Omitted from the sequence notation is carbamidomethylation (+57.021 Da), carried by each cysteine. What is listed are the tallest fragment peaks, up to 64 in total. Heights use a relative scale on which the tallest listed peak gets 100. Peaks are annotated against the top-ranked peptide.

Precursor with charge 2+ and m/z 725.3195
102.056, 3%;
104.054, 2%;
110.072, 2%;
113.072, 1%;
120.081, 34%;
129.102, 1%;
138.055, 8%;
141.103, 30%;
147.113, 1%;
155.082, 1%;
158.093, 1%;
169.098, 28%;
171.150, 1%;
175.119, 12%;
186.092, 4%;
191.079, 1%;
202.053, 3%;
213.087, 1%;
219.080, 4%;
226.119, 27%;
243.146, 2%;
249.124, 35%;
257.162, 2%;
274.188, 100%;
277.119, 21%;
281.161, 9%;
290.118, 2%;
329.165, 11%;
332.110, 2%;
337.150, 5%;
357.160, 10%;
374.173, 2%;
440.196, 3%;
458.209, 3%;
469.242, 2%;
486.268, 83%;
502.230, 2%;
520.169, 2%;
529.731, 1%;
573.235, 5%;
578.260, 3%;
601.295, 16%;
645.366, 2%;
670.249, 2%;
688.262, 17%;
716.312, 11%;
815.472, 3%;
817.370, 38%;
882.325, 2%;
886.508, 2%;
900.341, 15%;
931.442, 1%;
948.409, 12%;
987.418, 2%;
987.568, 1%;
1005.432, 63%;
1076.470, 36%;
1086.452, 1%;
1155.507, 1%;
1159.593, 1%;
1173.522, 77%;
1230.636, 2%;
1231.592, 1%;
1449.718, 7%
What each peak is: 175.119 = y1 | 274.188 = y2 | 486.268 = y4 | 601.295 = y5 | 817.370 = y7 | 948.409 = y8 | 1005.432 = y9 | 1076.470 = y10 | 1173.522 = y11 | 277.119 = b2 | 374.173 = b3 | 502.230 = b5 | 158.093 = y1-NH3 | 257.162 = y2-NH3 | 469.242 = y4-NH3 | 987.418 = y9-H2O | 529.731 = y10-H2O^2 | 1155.507 = y11-H2O | 578.260 = y11-H2O^2 | 249.124 = a2 | 141.103 = int PA-CO | 169.098 = int PA | 213.087 = int DP | 226.119 = int PAG | 290.118 = int GMT | 332.110 = int TDD | 357.160 = int PAGM | 458.209 = int PAGMT | 573.235 = int PAGMTD | 102.056 = Imm-E | 104.054 = Imm-M | 120.081 = Imm-F
Sequence: FEPAGMTDDPDVR
Estimated probability: 99%
Modifications: none
Calculated monoisotopic mass: 1448.6242 Da
Explained intensity: 84%
Backbone bonds with an ion: 9 of 12
Protein match: Vitamin B12-dependent ribonucleotide reductase (nrdJ, A0ABY3YX39)
Position in protein: 813-825
Taxon: Streptomyces rimosus
Measured neutral mass: 1448.624 Da
Order not fixed by the main ion series: F1-E2, T7-D8, P10-D11

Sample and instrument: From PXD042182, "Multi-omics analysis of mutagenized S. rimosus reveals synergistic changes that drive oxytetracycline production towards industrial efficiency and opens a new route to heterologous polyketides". Organism of origin: Streptomyces rimosus subsp. rimosus. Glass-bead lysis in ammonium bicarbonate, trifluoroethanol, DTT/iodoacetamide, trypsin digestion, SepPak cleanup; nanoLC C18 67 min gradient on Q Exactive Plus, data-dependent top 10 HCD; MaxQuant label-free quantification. Recorded for this sample: material: cells. The protein sample was treated with trypsin for digestion. The software merged each recognised isotope cluster into one peak at charge 1.